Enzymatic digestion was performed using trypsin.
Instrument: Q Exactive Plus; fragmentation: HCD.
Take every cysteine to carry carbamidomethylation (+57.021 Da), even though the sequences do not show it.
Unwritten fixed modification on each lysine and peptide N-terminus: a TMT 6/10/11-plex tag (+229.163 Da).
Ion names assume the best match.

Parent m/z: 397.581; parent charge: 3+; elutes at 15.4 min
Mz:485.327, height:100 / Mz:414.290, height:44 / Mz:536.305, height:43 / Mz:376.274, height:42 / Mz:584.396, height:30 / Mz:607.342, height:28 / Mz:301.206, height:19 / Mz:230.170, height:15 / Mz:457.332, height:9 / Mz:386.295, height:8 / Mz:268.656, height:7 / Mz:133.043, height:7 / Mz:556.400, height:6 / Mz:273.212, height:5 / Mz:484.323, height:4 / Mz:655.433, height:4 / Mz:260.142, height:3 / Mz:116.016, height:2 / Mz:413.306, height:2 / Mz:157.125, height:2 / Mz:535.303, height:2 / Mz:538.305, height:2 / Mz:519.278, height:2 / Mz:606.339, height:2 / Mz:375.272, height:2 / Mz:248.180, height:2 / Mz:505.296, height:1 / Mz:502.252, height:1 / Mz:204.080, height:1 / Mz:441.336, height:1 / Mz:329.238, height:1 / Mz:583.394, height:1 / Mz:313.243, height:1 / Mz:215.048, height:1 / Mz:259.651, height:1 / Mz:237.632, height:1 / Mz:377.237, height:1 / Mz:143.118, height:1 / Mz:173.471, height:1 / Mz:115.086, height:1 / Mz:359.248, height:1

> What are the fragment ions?
133.04  imm(C(cam))
230.17  cleaved tag
260.14  y2-NH3++
268.66  y2++
273.21  a1
301.21  b1
359.25  y1-NH3
376.27  y1
386.30  a2
414.29  b2
457.33  a3
485.33  b3
519.28  y2-NH3
536.31  y2
556.40  a4
584.40  b4
607.34  y3
655.43  b5

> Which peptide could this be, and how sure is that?
AIAVACK [very strong]

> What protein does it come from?
Dihydrolipoyllysine-residue acetyltransferase component of pyruvate dehydrogenase complex, mitochondrial (CTHT_0032020, G0S4X6, Chaetomium thermophilum), residues 291 to 297.

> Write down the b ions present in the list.
b1, b2, b3, b4 and b5.